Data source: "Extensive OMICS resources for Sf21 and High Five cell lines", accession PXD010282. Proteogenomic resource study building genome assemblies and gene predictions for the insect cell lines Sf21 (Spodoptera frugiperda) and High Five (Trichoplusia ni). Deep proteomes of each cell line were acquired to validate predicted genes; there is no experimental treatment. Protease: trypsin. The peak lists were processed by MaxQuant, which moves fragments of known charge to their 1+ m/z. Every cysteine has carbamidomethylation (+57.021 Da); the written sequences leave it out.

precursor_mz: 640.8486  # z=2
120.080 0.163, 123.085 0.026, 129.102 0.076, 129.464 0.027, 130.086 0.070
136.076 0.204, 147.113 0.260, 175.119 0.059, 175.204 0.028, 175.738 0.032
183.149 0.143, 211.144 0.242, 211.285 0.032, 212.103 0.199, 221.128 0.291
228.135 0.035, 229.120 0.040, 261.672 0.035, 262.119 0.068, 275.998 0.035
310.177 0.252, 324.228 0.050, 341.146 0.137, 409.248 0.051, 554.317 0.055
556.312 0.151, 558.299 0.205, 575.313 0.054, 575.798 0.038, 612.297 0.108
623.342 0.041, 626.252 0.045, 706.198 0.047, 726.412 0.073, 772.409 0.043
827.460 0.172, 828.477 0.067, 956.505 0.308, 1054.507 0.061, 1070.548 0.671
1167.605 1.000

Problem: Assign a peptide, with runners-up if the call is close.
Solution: IPNETAVFVYK
Confidence: secure, 99%

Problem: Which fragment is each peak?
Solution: {"120.080": "F immonium", "129.102": "y1-H2O", "130.086": "y1-NH3", "136.076": "Y immonium", "147.113": "y1", "183.149": "a2", "211.144": "b2", "212.103": "internal PN", "310.177": "y2", "341.146": "internal PNE", "409.248": "y3", "556.312": "y4", "575.798": "y10-NH3++", "612.297": "internal PNETAV", "726.412": "y6", "827.460": "y7", "956.505": "y8", "1070.548": "y9", "1167.605": "y10"}